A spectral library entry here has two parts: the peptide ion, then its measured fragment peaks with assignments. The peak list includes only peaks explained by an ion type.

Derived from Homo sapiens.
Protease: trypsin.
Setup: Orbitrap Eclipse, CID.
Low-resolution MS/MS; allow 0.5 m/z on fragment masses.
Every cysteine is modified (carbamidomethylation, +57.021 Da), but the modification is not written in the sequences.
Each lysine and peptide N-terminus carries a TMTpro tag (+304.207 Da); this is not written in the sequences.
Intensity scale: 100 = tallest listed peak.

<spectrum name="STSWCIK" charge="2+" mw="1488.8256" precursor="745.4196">
<mzs>392.23 451.30 493.30 564.36 580.26 724.40 725.39 736.46 766.38 910.40 926.44 997.49 1039.52 1040.56 1098.52 1099.47</mzs>
<intensities>22 95 16 26 21 52 21 59 21 29 43 31 100 24 38 14</intensities>
<ion>"b1" "y1" "b2" "y2" "b3" "y3" "y3+i" "p-18^2" "b4" "y4" "b5" "y5" "b6" "b6+i" "y6" "y6+i"</ion>
</spectrum>
Conf.: confident, 99%

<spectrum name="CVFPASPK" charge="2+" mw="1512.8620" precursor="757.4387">
<mzs>451.27 548.35 564.21 693.37 706.23 711.35 748.46 803.39 950.45 966.35</mzs>
<intensities>26 48 18 26 22 46 100 43 27 26</intensities>
<ion>"y1" "y2" "b2" "b3-18" "y4" "b3" "p-18^2" "y5" "y6" "b6"</ion>
</spectrum>
Conf.: confident, 98%

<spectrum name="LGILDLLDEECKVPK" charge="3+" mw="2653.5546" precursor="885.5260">
<mzs>451.29 548.37 549.39 749.53 806.91 816.51 863.84 920.20 1004.69 1034.09 1054.21 1102.52 1119.30 1157.75 1158.73</mzs>
<intensities>18 74 14 28 10 22 11 20 36 14 100 10 12 16 10</intensities>
<ion>"y1" "y2" "y2+i" "y7^2" "y8^2" "b5" "y9^2" "y10^2" "b12^2" "y12^2" "b13^2" "b14^2" "y14^2" "b8" "b8+i"</ion>
</spectrum>
Conf.: confident, 99%